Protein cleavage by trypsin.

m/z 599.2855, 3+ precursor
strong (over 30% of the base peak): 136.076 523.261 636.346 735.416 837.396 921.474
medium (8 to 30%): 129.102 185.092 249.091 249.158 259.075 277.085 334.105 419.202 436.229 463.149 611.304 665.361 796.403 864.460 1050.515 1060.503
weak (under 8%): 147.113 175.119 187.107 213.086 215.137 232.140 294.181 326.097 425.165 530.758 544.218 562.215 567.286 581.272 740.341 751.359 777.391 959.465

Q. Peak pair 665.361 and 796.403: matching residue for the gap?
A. Observed difference: 131.042. Matching residue: methionine (M). Residue mass: 131.040.

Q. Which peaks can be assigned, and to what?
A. 147.11: y1 +K, 294.18: y2 +F, 611.30: y5 +TSE, 740.34: y6 +E, 837.40: y7 +P, 419.20: y7++, 665.36: b6, 796.40: b7 +M, 959.47: b8 +Y, 129.10: y1-H2O, 136.08: immonium Y

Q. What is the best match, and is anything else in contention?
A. KPPLNDMYPETSEFK
Probability: 0.90
Alternative assignments: -

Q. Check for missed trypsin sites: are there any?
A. None present.

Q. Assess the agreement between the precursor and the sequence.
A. By calculation the m/z is 599.2906, which means an error of -8.4 ppm.